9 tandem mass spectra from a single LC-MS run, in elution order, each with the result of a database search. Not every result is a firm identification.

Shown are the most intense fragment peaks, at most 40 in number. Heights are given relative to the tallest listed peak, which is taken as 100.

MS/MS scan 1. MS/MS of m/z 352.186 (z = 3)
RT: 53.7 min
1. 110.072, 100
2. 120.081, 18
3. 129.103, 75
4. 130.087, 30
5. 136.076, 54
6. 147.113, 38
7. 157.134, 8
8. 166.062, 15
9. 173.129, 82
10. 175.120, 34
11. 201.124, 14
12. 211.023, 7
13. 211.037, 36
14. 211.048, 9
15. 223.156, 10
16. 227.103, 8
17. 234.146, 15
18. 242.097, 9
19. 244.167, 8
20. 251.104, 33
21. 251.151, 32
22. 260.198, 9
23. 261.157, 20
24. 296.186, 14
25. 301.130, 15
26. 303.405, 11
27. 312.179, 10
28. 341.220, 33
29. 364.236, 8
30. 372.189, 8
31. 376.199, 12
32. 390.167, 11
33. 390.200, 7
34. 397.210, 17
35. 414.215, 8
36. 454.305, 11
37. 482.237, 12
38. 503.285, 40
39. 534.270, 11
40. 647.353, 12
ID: KDYLHYSK isolated at M+1
Reliability: almost certain, 99%
Modifications: none
Peaks accounted for: imm H (110.07), y1-H2O (129.10), y1-NH3 (130.09), imm Y (136.08), y1 (147.11), b2-NH3 (227.10), y2 (234.15), b3-NH3 (390.17), y3 (397.21), internal-YLH (414.22), y4 (534.27), y5 (647.35)

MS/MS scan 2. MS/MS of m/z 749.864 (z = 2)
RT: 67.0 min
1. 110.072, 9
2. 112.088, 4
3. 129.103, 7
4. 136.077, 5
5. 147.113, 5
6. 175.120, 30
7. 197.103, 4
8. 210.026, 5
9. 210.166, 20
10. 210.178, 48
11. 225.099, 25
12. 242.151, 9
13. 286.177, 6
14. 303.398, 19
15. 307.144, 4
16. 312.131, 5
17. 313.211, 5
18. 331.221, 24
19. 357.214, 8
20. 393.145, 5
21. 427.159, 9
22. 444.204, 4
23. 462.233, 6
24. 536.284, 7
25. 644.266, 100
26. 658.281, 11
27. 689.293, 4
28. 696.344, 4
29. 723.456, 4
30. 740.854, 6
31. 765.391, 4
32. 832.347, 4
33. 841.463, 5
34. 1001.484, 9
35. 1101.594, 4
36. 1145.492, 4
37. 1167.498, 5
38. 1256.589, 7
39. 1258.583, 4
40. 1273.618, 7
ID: SHSDYVLSYDRR isolated at M+1
Reliability: almost certain, 99%
Modifications: none
Taxon: Drosophila melanogaster
Peaks accounted for: imm H (110.07), imm R-NH3 (112.09), imm Y (136.08), y1 (175.12), a2 (197.10), b2 (225.10), b3 (312.13), y2-H2O (313.21), y2 (331.22), b4 (427.16), y8++ (536.28), b6 (689.29), y5 (696.34), prec-NH3++ (740.85), b10 (1167.50), y10-NH3 (1256.59), y10 (1273.62)

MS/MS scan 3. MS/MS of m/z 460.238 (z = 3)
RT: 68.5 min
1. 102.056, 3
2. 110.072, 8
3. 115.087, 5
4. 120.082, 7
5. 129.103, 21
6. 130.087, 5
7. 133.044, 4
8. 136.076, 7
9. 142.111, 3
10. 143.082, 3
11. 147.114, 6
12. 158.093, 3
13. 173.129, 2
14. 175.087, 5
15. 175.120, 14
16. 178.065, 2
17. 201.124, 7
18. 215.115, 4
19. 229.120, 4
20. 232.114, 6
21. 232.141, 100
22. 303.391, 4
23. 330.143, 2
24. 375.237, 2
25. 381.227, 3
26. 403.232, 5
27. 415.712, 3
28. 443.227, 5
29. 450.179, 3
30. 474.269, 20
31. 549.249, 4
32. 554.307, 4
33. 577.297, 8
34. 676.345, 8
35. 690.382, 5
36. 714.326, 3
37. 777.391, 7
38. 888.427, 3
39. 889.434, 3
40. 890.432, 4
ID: TVYNLADAENLR
Reliability: about even, 40%
Competing matches: RQDFIDGTAEVK - less likely, 15%
The fragments do not clearly separate these candidates.
Peaks accounted for (top candidate): imm E (102.06), imm Y (136.08), y1-NH3 (158.09), a2 (173.13), y1 (175.12), b2 (201.12), b7 (777.39)

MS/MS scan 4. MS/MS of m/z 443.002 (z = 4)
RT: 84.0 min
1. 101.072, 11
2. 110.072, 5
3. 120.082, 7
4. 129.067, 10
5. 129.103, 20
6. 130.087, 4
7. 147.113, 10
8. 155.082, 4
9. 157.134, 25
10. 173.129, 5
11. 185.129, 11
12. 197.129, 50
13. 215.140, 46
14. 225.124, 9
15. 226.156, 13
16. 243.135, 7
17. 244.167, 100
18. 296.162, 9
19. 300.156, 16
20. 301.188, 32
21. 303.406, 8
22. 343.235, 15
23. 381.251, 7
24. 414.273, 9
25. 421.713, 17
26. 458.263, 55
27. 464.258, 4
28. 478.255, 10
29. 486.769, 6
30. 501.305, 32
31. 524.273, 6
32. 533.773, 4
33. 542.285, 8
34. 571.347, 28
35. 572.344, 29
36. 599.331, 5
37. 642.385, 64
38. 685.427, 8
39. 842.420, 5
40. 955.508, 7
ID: KAYVHNELQIASIGPK isolated at M+1
Reliability: almost certain, 99%
Modifications: none
Peaks accounted for: imm Q (101.07), imm H (110.07), y1-H2O (129.10), y1-NH3 (130.09), y1 (147.11), y2-H2O (226.16), y2 (244.17), y3 (301.19), y4 (414.27), b7++ (421.71), b8++ (478.26), y5 (501.31), b9-NH3++ (533.77), b9++ (542.29), y6 (572.34), b5 (599.33), y7 (685.43), b7 (842.42), b8 (955.51)

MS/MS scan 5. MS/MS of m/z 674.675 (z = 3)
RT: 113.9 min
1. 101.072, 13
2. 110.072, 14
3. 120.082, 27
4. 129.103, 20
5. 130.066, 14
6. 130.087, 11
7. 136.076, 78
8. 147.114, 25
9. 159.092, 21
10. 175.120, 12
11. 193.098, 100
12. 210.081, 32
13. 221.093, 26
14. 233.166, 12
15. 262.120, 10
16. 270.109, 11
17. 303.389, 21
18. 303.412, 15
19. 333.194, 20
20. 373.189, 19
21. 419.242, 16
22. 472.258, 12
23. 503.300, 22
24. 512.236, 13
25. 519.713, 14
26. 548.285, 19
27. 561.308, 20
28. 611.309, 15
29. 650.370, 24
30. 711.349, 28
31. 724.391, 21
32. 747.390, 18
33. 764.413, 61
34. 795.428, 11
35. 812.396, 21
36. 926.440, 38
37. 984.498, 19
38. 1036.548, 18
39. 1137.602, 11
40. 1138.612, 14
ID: IPGDELVAQTANTYEFPR isolated at M+1
Reliability: almost certain, 98%
Modifications: none
Taxon: Drosophila melanogaster
Peaks accounted for: imm Q (101.07), imm F (120.08), imm Y (136.08), y1 (175.12), internal-PGD (270.11), y3 (419.24), b5 (512.24), y4 (548.29), internal-PGDELV (611.31), y5 (711.35), b7 (724.39), b8 (795.43), y6 (812.40), y7 (926.44)

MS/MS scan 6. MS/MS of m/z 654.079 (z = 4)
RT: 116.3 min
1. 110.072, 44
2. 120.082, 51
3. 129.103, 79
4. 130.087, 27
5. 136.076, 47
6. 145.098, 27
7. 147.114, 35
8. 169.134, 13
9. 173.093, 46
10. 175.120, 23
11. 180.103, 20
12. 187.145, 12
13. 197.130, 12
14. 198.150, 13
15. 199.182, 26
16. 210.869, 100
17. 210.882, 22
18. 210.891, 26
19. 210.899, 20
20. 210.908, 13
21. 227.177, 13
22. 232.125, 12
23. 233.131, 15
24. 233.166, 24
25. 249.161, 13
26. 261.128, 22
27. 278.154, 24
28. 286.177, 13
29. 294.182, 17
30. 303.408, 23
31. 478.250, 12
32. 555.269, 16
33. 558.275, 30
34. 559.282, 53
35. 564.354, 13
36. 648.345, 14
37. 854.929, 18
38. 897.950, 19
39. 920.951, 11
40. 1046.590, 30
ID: TAILM(+15.99)LN(+0.98)MGGPTHTDQVHDYLLR
Reliability: about even, 45%
Competing matches: TAILM(+15.99)LNMGGPTHTDQVHDYLLR isolated at M+1 - less likely, 5%; TAILMLNM(+15.99)GGPTHTDQVHDYLLR isolated at M+1 - less likely, 5%
Peaks accounted for (top candidate): imm H (110.07), imm Y (136.08), a2 (145.10), b2 (173.09), y1 (175.12), b3 (286.18), y4 (564.35), y15++ (854.93)

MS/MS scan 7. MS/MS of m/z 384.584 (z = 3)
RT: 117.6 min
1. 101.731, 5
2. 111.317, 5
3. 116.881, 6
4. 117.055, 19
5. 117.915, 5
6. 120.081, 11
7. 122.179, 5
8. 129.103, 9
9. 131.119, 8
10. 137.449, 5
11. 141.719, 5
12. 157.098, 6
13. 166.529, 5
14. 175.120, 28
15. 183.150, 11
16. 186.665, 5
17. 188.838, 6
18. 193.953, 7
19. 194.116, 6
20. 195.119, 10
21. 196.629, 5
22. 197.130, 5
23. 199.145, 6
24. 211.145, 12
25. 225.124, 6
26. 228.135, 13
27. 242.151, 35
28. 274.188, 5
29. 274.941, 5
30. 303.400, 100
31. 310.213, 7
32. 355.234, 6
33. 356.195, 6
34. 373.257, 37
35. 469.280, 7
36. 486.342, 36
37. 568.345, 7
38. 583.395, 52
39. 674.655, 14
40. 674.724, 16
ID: LQLNVPLVVR isolated at M+1
Reliability: almost certain, 99%
Modifications: none
Peaks accounted for: y1 (175.12), internal-PL-CO (183.15), internal-VP (197.13), internal-VV (199.15), internal-PL (211.15), b2-NH3 (225.12), internal-LN (228.14), b2 (242.15), y2 (274.19), internal-VPL (310.21), b3 (355.23), internal-QLN (356.20), y3 (373.26), b4 (469.28), y4 (486.34), b5 (568.35), y5 (583.40)

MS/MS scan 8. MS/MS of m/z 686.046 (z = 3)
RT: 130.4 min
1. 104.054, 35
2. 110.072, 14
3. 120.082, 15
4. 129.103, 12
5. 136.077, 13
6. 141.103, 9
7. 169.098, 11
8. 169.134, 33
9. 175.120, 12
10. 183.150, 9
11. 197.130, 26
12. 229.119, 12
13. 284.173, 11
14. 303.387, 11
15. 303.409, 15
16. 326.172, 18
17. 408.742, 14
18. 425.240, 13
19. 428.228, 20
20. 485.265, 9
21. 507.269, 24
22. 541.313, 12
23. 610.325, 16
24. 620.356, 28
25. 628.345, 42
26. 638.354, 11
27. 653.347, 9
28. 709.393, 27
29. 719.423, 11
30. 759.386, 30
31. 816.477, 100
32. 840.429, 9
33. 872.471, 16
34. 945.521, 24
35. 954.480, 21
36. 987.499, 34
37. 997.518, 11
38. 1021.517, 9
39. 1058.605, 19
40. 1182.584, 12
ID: APLDKVC(+57.02)NVLEPVLGFQR isolated at M+1
Reliability: highly likely, 90%
Modifications: carbamidomethylation on C7
Peaks accounted for: imm F (120.08), a2 (141.10), b2 (169.10), y1 (175.12), internal-PLD (326.17), y7++ (408.74), y4 (507.27), y5 (620.36), y6 (719.42), y7 (816.48), y8 (945.52), b9 (997.52), y9 (1058.61)

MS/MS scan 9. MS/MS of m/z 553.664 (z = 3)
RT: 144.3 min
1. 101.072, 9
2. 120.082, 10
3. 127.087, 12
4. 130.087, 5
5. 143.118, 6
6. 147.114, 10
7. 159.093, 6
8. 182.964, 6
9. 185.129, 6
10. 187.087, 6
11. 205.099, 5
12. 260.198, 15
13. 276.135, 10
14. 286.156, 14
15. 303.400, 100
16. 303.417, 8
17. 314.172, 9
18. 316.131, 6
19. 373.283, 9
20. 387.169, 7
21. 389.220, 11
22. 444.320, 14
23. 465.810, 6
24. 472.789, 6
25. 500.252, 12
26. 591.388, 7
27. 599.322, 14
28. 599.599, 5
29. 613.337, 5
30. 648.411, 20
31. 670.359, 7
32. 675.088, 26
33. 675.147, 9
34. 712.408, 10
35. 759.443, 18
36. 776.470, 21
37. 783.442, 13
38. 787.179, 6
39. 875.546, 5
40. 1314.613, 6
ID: VWLEALAVQGFAILK isolated at M+1
Reliability: almost certain, 99%
Modifications: none
Peaks accounted for: imm Q (101.07), imm F (120.08), y1-NH3 (130.09), y1 (147.11), imm W (159.09), y2 (260.20), internal-GFA (276.14), b2 (286.16), internal-LEA (314.17), y3 (373.28), internal-GFAI (389.22), y4 (444.32), internal-WLEA (500.25), y5 (591.39), b5 (599.32), y6 (648.41), b6 (712.41), y7-NH3 (759.44), y7 (776.47), b7 (783.44), y8 (875.55)

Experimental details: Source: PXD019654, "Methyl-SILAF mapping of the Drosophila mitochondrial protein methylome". Biological source: Drosophila melanogaster. The proteins underwent trypsin digestion. How were the ions fragmented? By HCD.